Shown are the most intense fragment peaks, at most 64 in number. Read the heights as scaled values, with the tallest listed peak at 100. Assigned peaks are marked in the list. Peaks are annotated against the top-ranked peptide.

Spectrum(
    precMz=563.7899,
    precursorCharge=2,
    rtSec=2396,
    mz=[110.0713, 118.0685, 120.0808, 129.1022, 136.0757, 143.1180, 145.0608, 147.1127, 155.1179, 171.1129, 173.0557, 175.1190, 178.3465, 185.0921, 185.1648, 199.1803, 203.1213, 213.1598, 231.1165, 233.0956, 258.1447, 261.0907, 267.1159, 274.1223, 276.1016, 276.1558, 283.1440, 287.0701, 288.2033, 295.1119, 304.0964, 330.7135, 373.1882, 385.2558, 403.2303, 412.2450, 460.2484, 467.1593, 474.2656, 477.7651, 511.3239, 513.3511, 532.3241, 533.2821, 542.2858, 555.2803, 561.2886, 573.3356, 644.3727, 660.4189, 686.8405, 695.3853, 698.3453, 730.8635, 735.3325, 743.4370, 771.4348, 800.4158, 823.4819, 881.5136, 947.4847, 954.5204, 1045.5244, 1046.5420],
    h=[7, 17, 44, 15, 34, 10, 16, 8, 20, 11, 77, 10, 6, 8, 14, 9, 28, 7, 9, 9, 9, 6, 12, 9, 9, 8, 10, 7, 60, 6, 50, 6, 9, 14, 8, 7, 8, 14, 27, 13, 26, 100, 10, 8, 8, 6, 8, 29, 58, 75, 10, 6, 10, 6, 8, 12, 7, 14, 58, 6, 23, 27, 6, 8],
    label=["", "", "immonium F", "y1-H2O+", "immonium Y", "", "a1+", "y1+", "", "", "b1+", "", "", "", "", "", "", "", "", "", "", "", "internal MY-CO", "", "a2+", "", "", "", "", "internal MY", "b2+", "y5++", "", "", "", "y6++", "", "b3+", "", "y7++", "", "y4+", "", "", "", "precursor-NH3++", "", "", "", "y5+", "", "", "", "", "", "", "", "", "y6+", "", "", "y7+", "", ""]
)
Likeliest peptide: [Carbamyl]-EMYFPIRK
Confidence in the match: 0.90
Precursor error: +1.0 ppm; Matched intensity: 49%; Cleavages seen: 5 of 7; Precursor neutral mass: 1125.565 Da

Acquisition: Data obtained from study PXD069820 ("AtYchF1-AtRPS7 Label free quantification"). Sample: Arabidopsis thaliana. Sample conditions: material: whole seedlings; time: 11 days old. Digestion: trypsin. Data were collected with HCD fragmentation on Orbitrap Fusion Lumos.